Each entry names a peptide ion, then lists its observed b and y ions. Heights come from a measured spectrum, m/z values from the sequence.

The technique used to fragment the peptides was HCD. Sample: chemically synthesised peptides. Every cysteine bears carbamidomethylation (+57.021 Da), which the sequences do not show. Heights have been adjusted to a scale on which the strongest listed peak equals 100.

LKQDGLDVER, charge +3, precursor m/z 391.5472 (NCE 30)
175.119 : 31 <y1>
202.119 : 3 <y3++>
242.186 : 4 <b2>
271.650 : 1 <b5++>
304.162 : 38 <y2>
370.245 : 4 <b3>
403.230 : 44 <y3>
485.272 : 2 <b4>
518.257 : 100 <y4>
530.275 : 6 <y9++>
542.293 : 16 <b5>
631.341 : 3 <y5>
655.377 : 2 <b6>
688.362 : 4 <y6>
770.404 : 3 <b7>
803.389 : 4 <y7>
931.448 : 3 <y8>

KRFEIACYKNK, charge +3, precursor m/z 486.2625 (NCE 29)
147.113 : 35 <y1>
261.156 : 32 <y2>
276.661 : 11 <y4++>
281.161 : 11 <b4++>
337.703 : 41 <b5++>
356.676 : 35 <y5++>
373.221 : 22 <b6++>
389.251 : 27 <y3>
392.195 : 32 <y6++>
448.737 : 11 <y7++>
453.237 : 19 <b7++>
534.768 : 5 <b8++>
552.314 : 59 <y4>
561.314 : 59 <b4>
598.816 : 27 <b9++>
655.837 : 49 <b10++>
664.843 : 68 <y10++>
674.398 : 30 <b5>
712.345 : 100 <y5>
745.436 : 51 <b6>
783.382 : 68 <y6>
905.466 : 8 <b7>
1068.530 : 14 <b8>

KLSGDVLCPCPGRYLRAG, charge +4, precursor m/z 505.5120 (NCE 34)
382.866 : 6 <y10+++>
436.210 : 2 <y11+++>
445.254 : 11 <y8++>
501.267 : 8 <b5>
525.269 : 6 <y9++>
573.795 : 100 <y10++>
579.325 : 1 <y5>
600.335 : 23 <b6>
653.811 : 35 <y11++>
710.353 : 5 <y12++>
713.419 : 13 <b7>
889.500 : 1 <y8>

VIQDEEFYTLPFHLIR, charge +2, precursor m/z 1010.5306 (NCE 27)
175.119 : 10 <y1>
213.160 : 10 <b2>
288.203 : 7 <y2>
341.218 : 11 <b3>
401.287 : 10 <y3>
456.245 : 9 <b4>
538.346 : 9 <y4>
585.288 : 8 <b5>
653.869 : 2 <y10++>
685.414 : 4 <y5>
714.330 : 13 <b6>
782.467 : 100 <y6>
782.912 : 5 <y12++>
840.425 : 4 <y13++>
861.399 : 10 <b7>
904.454 : 18 <y14++>
960.996 : 5 <y15++>
996.599 : 39 <y8>
1024.462 : 5 <b8>
1125.510 : 4 <b9>
1159.662 : 34 <y9>
1238.594 : 1 <b10>
1306.731 : 24 <y10>
1435.773 : 14 <y11>
1564.816 : 6 <y12>
1619.774 : 1 <b13>
1679.843 : 10 <y13>
1732.858 : 1 <b14>
1807.901 : 3 <y14>
1845.942 : 2 <b15>

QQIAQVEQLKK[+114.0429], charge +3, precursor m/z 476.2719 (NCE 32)
257.124 : 56 <b2>
261.156 : 60 <y1>
370.208 : 31 <b3>
389.251 : 100 <y2>
429.756 : 5 <y6++>
441.246 : 69 <b4>
493.785 : 5 <y7++>
502.335 : 80 <y3>
529.304 : 6 <y8++>
569.304 : 84 <b5>
630.393 : 61 <y4>
668.373 : 35 <b6>
759.436 : 93 <y5>
797.415 : 6 <b7>
858.504 : 60 <y6>
1057.600 : 11 <y8>

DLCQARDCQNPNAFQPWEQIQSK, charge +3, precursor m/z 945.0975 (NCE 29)
147.113 : 4 <y1>
234.145 : 9 <y2>
362.203 : 7 <y3>
389.149 : 4 <b3>
459.738 : 2 <y7++>
475.287 : 6 <y4>
508.264 : 20 <y8++>
517.208 : 4 <b4>
603.346 : 9 <y5>
631.256 : 11 <b10++>
679.782 : 5 <b11++>
732.389 : 11 <y6>
736.804 : 4 <b12++>
744.346 : 6 <b6>
772.322 : 32 <b13++>
786.894 : 9 <y13++>
843.915 : 3 <y14++>
845.857 : 2 <b14++>
859.373 : 5 <b7>
918.468 : 7 <y7>
1015.521 : 100 <y8>
1019.403 : 4 <b8>
1143.579 : 11 <y9>
1147.462 : 12 <b9>
1261.505 : 55 <b10>
1290.648 : 15 <y10>
1543.638 : 5 <b13>
1572.781 : 8 <y13>
1690.706 : 2 <b14>
1818.765 : 4 <b15>

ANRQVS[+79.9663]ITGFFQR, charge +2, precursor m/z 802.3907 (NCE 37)
175.119 : 100 <y1>
186.087 : 20 <b2>
303.178 : 19 <y2>
342.188 : 87 <b3>
450.246 : 22 <y3>
470.247 : 28 <b4>
569.315 : 17 <b5>
597.314 : 12 <y4>
654.336 : 48 <y5>
755.383 : 85 <y6>
868.468 : 41 <y7>

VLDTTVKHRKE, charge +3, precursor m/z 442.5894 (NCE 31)
213.160 : 7 <b2>
276.155 : 2 <y2>
349.209 : 3 <y5++>
398.743 : 4 <y6++>
432.257 : 4 <y3>
449.267 : 8 <y7++>
499.791 : 26 <y8++>
557.304 : 100 <y9++>
569.315 : 18 <y4>
613.846 : 77 <y10++>
697.410 : 15 <y5>
796.479 : 5 <y6>
897.526 : 3 <y7>
998.574 : 1 <y8>

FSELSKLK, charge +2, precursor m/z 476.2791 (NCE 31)
147.113 : 12 <y1>
235.108 : 30 <b2>
260.197 : 14 <y2>
359.229 : 2 <y6++>
364.150 : 10 <b3>
388.292 : 13 <y3>
402.745 : 14 <y7++>
475.324 : 42 <y4>
477.234 : 2 <b4>
564.266 : 1 <b5>
588.408 : 50 <y5>
692.361 : 1 <b6>
717.451 : 69 <y6>
804.483 : 100 <y7>

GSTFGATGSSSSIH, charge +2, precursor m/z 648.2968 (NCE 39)
145.061 : 4 <b2>
156.077 : 100 <y1>
246.108 : 7 <b3>
269.161 : 22 <y2>
356.193 : 12 <y3>
443.225 : 9 <y4>
521.235 : 1 <b6>
530.257 : 8 <y5>
617.289 : 6 <y6>
674.310 : 13 <y7>
775.358 : 11 <y8>
846.395 : 4 <y9>
903.417 : 11 <y10>
1050.485 : 2 <y11>

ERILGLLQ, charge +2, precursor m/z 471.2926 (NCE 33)
147.076 : 100 <y1>
260.160 : 22 <y2>
286.151 : 5 <b2>
399.235 : 3 <b3>
512.319 : 6 <b4>
569.341 : 26 <b5>
682.425 : 99 <b6>
795.509 : 53 <b7>

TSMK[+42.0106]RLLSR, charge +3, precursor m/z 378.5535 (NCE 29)
175.119 : 8 <y1>
189.087 : 5 <b2>
262.151 : 6 <y2>
322.714 : 4 <y5++>
375.235 : 5 <y3>
407.767 : 28 <y6++>
473.287 : 67 <y7++>
488.319 : 6 <y4>
516.803 : 100 <y8++>

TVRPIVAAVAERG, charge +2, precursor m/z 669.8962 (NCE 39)
201.123 : 17 <b2>
232.140 : 23 <y2>
357.224 : 39 <b3>
369.237 : 6 <b7++>
404.756 : 7 <b8++>
432.220 : 6 <y4>
454.290 : 4 <b9++>
531.289 : 3 <y5>
567.361 : 3 <b5>
569.838 : 4 <y11++>
602.326 : 9 <y6>
619.372 : 7 <y12++>
632.380 : 6 <b12++>
666.430 : 7 <b6>
673.363 : 17 <y7>
737.467 : 12 <b7>
772.431 : 28 <y8>
808.504 : 32 <b8>
885.515 : 10 <y9>
907.572 : 13 <b9>
978.609 : 6 <b10>
982.568 : 100 <y10>
1107.652 : 7 <b11>

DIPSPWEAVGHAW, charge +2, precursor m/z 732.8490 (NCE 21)
229.118 : 4 <b2>
413.203 : 2 <b4>
470.215 : 3 <y4>
526.751 : 6 <y9++>
618.793 : 100 <y11++>
1052.495 : 5 <y9>
1139.527 : 1 <y10>
1236.580 : 5 <y11>